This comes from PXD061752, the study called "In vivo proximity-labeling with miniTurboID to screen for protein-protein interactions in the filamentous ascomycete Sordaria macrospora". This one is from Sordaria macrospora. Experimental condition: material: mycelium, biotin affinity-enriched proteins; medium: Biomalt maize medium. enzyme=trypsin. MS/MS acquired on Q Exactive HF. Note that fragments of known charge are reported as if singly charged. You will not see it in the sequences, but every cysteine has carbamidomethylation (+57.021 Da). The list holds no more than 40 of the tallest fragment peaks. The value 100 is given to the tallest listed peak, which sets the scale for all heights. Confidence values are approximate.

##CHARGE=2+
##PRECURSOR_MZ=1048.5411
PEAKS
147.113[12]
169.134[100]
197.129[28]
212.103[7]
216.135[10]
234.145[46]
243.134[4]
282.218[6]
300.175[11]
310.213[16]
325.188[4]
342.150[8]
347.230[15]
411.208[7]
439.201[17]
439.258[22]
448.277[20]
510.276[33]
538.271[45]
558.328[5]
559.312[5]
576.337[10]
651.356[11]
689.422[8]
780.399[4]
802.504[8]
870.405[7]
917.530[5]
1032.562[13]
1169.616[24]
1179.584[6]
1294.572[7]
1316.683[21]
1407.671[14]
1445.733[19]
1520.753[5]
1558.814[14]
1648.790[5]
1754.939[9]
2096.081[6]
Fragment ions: y1 = 147.113 | y2 = 234.145 | y3 = 347.230 | y4 = 448.277 | y5 = 576.337 | y6 = 689.422 | y7 = 802.504 | y8 = 917.530 | y9 = 1032.562 | y10 = 1169.616 | y11 = 1316.683 | y12 = 1445.733 | y13 = 1558.814 | y15 = 1754.939 | b3 = 342.150 | b4 = 439.201 | b5 = 538.271 | b6 = 651.356 | b7 = 780.399 | b11 = 1294.572 | b12 = 1407.671 | b13 = 1520.753 | b14 = 1648.790 | y2-H2O = 216.135 | y5-H2O = 558.328 | y5-NH3 = 559.312 | a4 = 411.208 | a5 = 510.276 | precursor = 2096.081 | internal PV-CO = 169.134 | internal PV = 197.129 | internal IE = 243.134 | internal PVI = 310.213 | internal PVIE = 439.258
Candidates, best first:
- [Gln->pyro-Glu]-QVMPVIEFHDDLLQTISK (very high, 99%)
Formula: C95H150N22O29S
Theoretical neutral mass: 2095.0660 Da
Precursor mass error: +0.8 ppm
Explained intensity: 93%
Bond coverage: 15 of 17
Source protein: Uncharacterized protein (SMACR_02856, A0A8S8ZPR3)
Precursor neutral mass: 2095.068 Da
Stretches of unproven order: Q1-M3